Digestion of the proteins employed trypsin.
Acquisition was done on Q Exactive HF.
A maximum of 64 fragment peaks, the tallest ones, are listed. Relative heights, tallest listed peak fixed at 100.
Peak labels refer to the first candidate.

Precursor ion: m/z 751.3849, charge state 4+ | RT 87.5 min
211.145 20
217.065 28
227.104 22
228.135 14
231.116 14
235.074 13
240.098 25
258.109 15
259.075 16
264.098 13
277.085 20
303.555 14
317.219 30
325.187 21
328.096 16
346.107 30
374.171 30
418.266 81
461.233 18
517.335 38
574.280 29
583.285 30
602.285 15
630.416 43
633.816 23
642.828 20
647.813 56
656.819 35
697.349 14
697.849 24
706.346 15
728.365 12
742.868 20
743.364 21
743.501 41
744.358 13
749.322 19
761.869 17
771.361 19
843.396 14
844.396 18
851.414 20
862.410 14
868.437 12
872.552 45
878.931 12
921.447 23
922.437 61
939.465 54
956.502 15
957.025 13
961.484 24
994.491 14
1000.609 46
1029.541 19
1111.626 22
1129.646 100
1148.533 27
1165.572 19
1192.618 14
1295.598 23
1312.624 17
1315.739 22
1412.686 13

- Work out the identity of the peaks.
  y3 +GIK at 317.22, y4 +T at 418.27, y5 +V at 517.34, y6 +L at 630.42, y7 +I at 743.50, y8 +E at 872.55, y9 +Q at 1000.61, y10 +E at 1129.65, y12 +SV at 1315.74, b8 at 868.44, b9 +A at 939.47, b11 +PE at 1165.57, b11^2 at 583.29, b12 +F at 1312.62, b12^2 at 656.82, b13^2 +V at 706.35, b15^2 +EM[Oxidation] at 844.40, y10-H2O at 1111.63, b8-NH3 at 851.41, b9-H2O at 921.45, b9-NH3 at 922.44, b9-H2O^2 at 461.23, b11-NH3 at 1148.53, b11-H2O^2 at 574.28, b12-NH3 at 1295.60, b12-H2O^2 at 647.81, b13-H2O^2 at 697.35, b13-NH3^2 at 697.85, b14-H2O^2 at 761.87, internal-M[Oxidation]S-H2O at 217.07, internal-PE at 227.10, internal-M[Oxidation]S at 235.07, internal-EQ-H2O at 240.10, internal-EQ at 258.11, internal-EM[Oxidation]-H2O at 259.08, internal-EM[Oxidation] at 277.09, internal-PEF at 374.17, internal-PEFVE at 602.29, internal-PEFVEM[Oxidation] at 749.32

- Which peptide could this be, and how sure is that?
  QFAAIHAEAPEFVEM[Oxidation]SVEQEILVTGIK [almost certain]

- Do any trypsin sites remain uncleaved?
  No.

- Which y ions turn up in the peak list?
  y3, y4, y5, y6, y7, y8, y9, y10 and y12.

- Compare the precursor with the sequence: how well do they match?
  Calculation gives m/z 751.3849, hence an error of -0.1 ppm.

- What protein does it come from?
  ATP synthase F(1) complex catalytic subunit beta, mitochondrial (ATP5F1B, P00829), residues 162 to 188.